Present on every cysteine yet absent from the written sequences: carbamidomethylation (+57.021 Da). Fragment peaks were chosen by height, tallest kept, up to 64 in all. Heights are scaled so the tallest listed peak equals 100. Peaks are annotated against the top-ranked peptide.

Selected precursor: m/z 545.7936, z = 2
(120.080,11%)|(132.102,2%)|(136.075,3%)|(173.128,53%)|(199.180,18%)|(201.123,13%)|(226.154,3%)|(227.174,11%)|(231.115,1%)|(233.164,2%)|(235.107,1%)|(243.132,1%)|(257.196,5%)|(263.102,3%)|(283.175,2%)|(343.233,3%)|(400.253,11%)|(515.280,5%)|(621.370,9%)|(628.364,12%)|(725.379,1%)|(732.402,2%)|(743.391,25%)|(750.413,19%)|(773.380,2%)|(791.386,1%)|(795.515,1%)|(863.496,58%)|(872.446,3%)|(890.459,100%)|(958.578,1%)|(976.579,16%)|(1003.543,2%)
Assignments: 343.233 -> y3, 400.253 -> y4, 515.280 -> y5, 628.364 -> y6, 743.391 -> y7, 890.459 -> y8, 1003.543 -> y9, 201.123 -> b2, 725.379 -> y7-H2O, 872.446 -> y8-H2O, 173.128 -> a2, 226.154 -> int(PK), 235.107 -> int(FD-CO), 263.102 -> int(FD), 283.175 -> int(GPK), 120.080 -> imm F
Best hit: SLFDLDGPKV
Est. probability: 99%
Not ruled out: none close
Modifications: none
Monoisotopic mass: 1089.5706 Da
Precursor mass error: +1.9 ppm
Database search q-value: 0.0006
Protein match: PHD finger protein 23 (PHF23, Q9BUL5)
Precursor neutral mass: 1089.573 Da
Stretches of unproven order: P8-V10

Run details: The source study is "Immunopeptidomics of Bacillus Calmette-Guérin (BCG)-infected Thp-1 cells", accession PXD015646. Sample details: organism: Homo sapiens infected with Mycobacterium bovis BCG; strain: THP-1; material: macrophage-like cells (PMA-differentiated); treatment: infection with BCG-GFP; extract: HLA class I-bound peptides (W6/32 immunoprecipitation); fraction: pooled odd HPLC fractions. The samples were not digested with a protease. Instrument used: Orbitrap Fusion Lumos.